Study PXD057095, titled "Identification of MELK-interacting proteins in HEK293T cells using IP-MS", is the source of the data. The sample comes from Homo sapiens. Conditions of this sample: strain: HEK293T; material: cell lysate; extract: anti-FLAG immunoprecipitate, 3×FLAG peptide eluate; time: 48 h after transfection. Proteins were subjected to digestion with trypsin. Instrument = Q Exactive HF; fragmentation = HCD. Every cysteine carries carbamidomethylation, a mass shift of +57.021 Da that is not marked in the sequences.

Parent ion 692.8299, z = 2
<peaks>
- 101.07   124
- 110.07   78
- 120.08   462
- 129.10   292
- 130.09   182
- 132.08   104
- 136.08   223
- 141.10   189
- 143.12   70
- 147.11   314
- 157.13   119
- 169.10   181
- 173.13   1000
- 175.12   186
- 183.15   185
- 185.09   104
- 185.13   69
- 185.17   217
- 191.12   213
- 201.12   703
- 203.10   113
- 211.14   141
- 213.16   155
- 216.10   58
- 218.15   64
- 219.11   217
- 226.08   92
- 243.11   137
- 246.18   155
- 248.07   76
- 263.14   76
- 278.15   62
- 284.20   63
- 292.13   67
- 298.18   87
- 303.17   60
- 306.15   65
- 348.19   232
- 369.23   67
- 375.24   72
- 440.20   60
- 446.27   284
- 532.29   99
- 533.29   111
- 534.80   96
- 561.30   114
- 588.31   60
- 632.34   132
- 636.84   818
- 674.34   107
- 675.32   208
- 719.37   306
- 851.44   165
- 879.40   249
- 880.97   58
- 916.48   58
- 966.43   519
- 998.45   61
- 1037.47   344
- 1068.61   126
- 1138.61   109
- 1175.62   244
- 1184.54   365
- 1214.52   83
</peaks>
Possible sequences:
#1 TVFASCSADASIR: secure, 99%
Modifications: only the fixed ones | Precursor error: -0.0 ppm | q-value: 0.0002 | Cleavage: one end was not made by the enzyme | Residues whose order the peaks leave open: T1-V2, S11-I12
Fragment ions:
imm F	120.08
a2	173.13
y1	175.12
internal FA-CO	191.12
b2	201.12
internal FA	219.11
internal SC	248.07
internal FAS	306.15
b3	348.19
y3	375.24
y8^2	440.20
y4	446.27
y5	561.30
y6	632.34
y7	719.37
y8	879.40
y9	966.43
y10	1037.47
y11	1184.54